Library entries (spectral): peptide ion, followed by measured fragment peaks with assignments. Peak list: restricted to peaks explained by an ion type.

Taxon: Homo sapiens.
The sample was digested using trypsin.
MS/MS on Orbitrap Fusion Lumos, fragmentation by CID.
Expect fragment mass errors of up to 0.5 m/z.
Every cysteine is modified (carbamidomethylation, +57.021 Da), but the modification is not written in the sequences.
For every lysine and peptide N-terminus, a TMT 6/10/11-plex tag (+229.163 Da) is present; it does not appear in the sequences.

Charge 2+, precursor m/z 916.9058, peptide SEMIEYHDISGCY
pk 446.27 4 b2
pk 486.31 3 y4
pk 577.34 6 b3
pk 578.33 3 b3 isotope
pk 599.23 3 y5
pk 618.18 100 b8++
pk 674.74 61 b9++
pk 690.47 8 b4
pk 714.35 5 y6
pk 746.71 20 b11++
pk 819.46 27 b5
pk 851.38 9 y7
pk 982.51 17 b6
pk 1014.44 11 y8
pk 1119.60 12 b7
pk 1143.51 5 y9
pk 1144.46 4 y9 isotope
pk 1234.56 6 b8
pk 1347.73 4 b9
Match probability: 0.99

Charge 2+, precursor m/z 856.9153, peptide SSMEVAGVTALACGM
pk 367.18 13 y3
pk 438.23 14 y4
pk 517.33 3 b3-H2O
pk 535.37 3 b3
pk 551.31 13 y5
pk 622.35 9 y6
pk 664.53 5 b4
pk 723.47 73 y7
pk 745.53 4 b5-H2O
pk 763.47 15 b5
pk 822.49 3 y8
pk 834.55 17 b6
pk 848.03 2 parent-H2O++
pk 879.50 11 y9
pk 891.50 4 b7
pk 892.58 3 b7 isotope
pk 950.60 14 y10
pk 990.63 100 b8
pk 1049.58 4 y11
pk 1091.67 14 b9
pk 1144.65 4 b10-H2O
pk 1162.73 23 b10
pk 1178.64 4 y12
pk 1275.78 39 b11
pk 1346.81 32 b12
pk 1347.76 2 b12 isotope
Match probability: 0.99